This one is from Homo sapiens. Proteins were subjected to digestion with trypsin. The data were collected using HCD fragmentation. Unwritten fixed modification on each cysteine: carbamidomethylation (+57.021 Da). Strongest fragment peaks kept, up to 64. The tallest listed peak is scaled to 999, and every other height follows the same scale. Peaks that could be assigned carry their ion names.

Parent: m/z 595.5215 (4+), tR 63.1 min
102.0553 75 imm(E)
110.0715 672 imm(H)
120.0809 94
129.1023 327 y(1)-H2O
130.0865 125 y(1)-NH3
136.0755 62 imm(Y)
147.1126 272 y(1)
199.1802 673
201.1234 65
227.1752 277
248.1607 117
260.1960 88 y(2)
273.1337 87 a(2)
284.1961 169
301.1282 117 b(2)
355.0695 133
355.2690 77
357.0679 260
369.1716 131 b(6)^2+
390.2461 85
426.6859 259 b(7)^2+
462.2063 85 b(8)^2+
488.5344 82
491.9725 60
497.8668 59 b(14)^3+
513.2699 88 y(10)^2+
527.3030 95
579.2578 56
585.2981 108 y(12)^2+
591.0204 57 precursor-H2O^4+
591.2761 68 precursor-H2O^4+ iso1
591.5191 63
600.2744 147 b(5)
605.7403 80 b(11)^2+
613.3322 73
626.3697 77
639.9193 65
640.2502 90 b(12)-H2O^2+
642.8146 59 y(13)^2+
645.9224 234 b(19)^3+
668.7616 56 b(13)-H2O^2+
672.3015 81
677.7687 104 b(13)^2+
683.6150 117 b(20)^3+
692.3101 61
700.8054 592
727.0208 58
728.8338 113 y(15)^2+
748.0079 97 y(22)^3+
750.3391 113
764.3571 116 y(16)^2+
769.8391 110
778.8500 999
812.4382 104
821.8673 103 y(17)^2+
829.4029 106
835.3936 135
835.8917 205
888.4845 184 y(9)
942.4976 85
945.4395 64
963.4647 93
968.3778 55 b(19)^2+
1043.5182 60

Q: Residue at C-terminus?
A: The residue is lysine (K).

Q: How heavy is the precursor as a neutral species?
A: A neutral mass of 2378.057 Da follows from (m/z − 1.00728) × 4.

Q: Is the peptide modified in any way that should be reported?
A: Yes, the peptide has deamidation on N10.

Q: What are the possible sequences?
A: HYEAVHDAGN[+0.9840]DSGHGGESNLALK
ID confidence: very strong
Runners-up: none

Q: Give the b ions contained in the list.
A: b2, b5, b6, b7, b8, b11, b13, b14, b19 and b20.

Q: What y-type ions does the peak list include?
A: y1, y2, y9, y10, y12, y13, y15, y16, y17 and y22.

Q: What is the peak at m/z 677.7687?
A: m/z 677.7687 is identified as b(13)^2+, representing the first 13 residues (HYEAVHDAGNDSG), charge 2+.

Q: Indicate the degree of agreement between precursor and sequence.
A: Theoretical m/z = 595.5204, thus error = +1.9 ppm.